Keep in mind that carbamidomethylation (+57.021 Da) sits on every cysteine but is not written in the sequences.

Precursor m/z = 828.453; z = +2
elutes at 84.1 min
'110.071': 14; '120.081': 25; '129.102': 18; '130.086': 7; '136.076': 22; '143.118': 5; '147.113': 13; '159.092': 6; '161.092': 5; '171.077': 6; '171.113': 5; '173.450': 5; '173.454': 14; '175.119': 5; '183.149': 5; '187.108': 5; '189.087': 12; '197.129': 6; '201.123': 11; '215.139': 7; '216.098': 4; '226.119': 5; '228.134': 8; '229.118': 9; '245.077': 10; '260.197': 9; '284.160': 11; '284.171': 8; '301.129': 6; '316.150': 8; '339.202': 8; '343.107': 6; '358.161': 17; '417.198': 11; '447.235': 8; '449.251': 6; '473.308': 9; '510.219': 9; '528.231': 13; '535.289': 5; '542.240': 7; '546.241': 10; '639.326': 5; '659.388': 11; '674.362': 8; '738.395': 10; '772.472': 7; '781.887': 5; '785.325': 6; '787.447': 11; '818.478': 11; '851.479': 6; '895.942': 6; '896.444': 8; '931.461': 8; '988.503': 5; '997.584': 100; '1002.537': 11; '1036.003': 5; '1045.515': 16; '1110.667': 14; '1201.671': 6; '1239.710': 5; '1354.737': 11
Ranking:
- TSLDELPQLWNVLK | 0.99
Mods: none
Monoisotopic mass: 1654.8930 Da
Stretches of unproven order: T1-S2, P7-Q8, N11-V12
Ions assigned:
| m/z | ion |
|---|---|
| 997.584 | y8 |
| 129.102 | y1-H2O |
| 358.161 | internal-LDE |
| 1110.667 | y9 |
| 528.231 | b5-H2O |
| 147.113 | y1 |
| 189.087 | b2 |
| 284.160 | b3-H2O |
| 1354.737 | y11 |
| 659.388 | y5 |
| 417.198 | b4 |
| 738.395 | internal-PQLWNV |
| 546.241 | b5 |
| 473.308 | y4 |
| 260.197 | y2 |
| 339.202 | internal-LPQ |
| 316.150 | internal-SLD |
| 130.086 | y1-NH3 |
| 772.472 | y6 |
| 171.077 | b2-H2O |
| 159.092 | imm. W |
| 639.326 | internal-PQLWN |
| 161.092 | a2 |
| 1239.710 | y10 |

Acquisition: Species in the dataset: Sulfurospirillum multivorans and Sulfurospirillum cavolei NBRC 109482. The sample: material: cells; extract: crude extract, short SDS gel cleanup. Digested with trypsin. Fragmentation: HCD; instrument: Orbitrap Fusion.